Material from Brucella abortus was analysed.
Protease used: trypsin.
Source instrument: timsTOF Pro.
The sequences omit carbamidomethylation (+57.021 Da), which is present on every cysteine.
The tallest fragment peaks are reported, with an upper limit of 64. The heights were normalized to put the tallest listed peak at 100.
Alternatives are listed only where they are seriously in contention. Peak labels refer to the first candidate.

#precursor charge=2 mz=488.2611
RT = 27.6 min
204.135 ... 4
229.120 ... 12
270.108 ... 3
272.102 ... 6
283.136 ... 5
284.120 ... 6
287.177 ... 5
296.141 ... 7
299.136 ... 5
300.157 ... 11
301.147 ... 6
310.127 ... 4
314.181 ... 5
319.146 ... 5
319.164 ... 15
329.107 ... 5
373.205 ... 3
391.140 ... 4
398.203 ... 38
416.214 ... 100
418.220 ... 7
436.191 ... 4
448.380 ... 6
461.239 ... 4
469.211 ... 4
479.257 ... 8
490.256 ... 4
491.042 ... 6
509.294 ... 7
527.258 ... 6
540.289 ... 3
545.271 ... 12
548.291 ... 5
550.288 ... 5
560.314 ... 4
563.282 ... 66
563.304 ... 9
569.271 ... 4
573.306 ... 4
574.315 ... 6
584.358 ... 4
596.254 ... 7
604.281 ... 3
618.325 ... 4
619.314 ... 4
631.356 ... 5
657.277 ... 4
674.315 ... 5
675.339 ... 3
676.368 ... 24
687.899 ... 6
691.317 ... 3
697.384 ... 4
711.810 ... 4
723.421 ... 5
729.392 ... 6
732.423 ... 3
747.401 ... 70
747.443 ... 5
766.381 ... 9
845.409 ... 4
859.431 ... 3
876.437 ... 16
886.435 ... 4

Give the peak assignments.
{"y2 +GK": 204.135, "y3 +N[Deamidated]": 319.164, "y4 +P": 416.214, "y5 +F": 563.282, "y6 +I": 676.368, "y7 +A": 747.401, "y8 +E": 876.437, "b2 +VE": 229.120, "b3 +A": 300.157, "b5 +IF": 560.314, "y4-H2O": 398.203, "y8-NH3": 859.431, "p-H2O^2+": 479.257, "int PN[Deamidated]G": 270.108, "int EAIF": 461.239}

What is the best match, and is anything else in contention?
VEAIFPN[Deamidated]GK (0.98)

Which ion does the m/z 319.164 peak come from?
The ion y3 gives the peak at m/z 319.164; it corresponds to the last 3 residues (NGK), charge 1+.